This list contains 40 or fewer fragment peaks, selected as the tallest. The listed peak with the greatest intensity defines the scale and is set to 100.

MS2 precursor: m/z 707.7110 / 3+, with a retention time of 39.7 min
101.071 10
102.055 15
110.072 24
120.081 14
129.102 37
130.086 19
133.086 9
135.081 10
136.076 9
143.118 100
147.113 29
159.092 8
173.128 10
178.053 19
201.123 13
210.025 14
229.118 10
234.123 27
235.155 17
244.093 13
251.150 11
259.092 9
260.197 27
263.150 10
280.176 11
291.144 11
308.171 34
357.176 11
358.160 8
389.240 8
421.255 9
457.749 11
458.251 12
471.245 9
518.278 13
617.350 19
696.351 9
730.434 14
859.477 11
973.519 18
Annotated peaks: y1 +K at 147.11, y2 +L at 260.20, y3 +E at 389.24, y4 +E at 518.28, y5 +V at 617.35, y6 +I at 730.43, y7 +E at 859.48, y8 +N at 973.52, b2 +[Carbamidomethyl]-LH at 308.17, b3 +L at 421.26, b11²⁺ at 696.35, y1-H2O at 129.10, y1-NH3 at 130.09, a1 at 143.12, a2 at 280.18, int DL-CO at 201.12, int DL at 229.12, int QD at 244.09, int HL at 251.15, int EE at 259.09, int QDL at 357.18, int VEE at 358.16, int EIVE at 471.25, imm(Q) at 101.07, imm(E) at 102.06, imm(H) at 110.07
Proposed peptide: [Carbamidomethyl]-LHLNKEQDLNEIVEELK 0.45 / LH[Carbamidomethyl]LNKEQDLNEIVEELK 0.25 / anything else 0.30
The site of the modification is ambiguous.
Observed mass: 2120.111 Da

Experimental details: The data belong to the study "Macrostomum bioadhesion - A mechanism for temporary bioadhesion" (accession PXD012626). Taxon: Macrostomum lignano. Recorded for this sample: strain: DV1; material: adhesive footprints. The proteins were cleaved with trypsin. Fragmentation was carried out by HCD, with Q Exactive as the instrument.